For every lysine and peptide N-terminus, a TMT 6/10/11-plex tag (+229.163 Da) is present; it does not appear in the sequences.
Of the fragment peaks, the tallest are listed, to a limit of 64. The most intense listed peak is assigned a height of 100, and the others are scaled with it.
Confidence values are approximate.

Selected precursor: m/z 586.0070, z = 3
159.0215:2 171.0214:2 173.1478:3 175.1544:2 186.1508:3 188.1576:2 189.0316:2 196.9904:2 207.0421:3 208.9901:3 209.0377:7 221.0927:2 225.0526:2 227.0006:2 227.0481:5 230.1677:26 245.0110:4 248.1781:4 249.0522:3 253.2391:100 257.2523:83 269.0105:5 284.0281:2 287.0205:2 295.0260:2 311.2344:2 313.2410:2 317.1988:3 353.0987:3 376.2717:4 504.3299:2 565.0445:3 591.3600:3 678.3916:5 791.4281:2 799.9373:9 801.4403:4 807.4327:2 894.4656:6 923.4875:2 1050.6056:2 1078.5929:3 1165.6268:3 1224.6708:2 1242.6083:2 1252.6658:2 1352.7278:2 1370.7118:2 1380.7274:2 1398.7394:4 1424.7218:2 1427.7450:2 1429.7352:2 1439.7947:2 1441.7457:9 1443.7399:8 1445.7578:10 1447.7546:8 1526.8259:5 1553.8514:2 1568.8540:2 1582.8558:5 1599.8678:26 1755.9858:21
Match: STSKSESSQK
Posterior probability: 90%
Modified residues: only the fixed ones
Molecular formula: C65[13C]12H133N16[15N]3O26
Calculated mass: 1754.9983 Da
Share of listed intensity explained: 19%
Bond coverage: 7 of 9
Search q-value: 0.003
Observed mass: 1754.999 Da
Cleavage: one end was not made by the enzyme
Order not fixed by the main ion series: T2-K4
Peak labels: 230.17 is tag ion | 1755.99 is precursor | 894.47 is y6 | 678.39 is y4 | 376.27 is y1 | 591.36 is y3 | 317.20 is b1 | 1165.63 is b7 | 807.43 is y5 | 1439.79 is y9 | 1252.67 is b8 | 1224.67 is a8 | 504.33 is y2 | 1380.73 is b9 | 1352.73 is a9

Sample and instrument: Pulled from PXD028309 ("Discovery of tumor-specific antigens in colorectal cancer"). Source organism: Homo sapiens. The study searches for MHC class I-presented tumor-specific antigens in colorectal cancer using a proteogenomic approach with personalized RNA-seq databases. Immunopeptidomes were profiled from colorectal cancer cell lines (four TMT-multiplexed technical replicates per line) and from patient tumors with matched normal adjacent tissue multiplexed in one run per patient. Recorded for this sample: material: cells; strain: RKO; clinical group: colorectal carcinoma; extract: MHC class I immunoprecipitation (W6/32); tmt channels: four technical replicates of one cell line (126-129). Protein digestion was performed with trypsin. Instrument used: Orbitrap Exploris 480.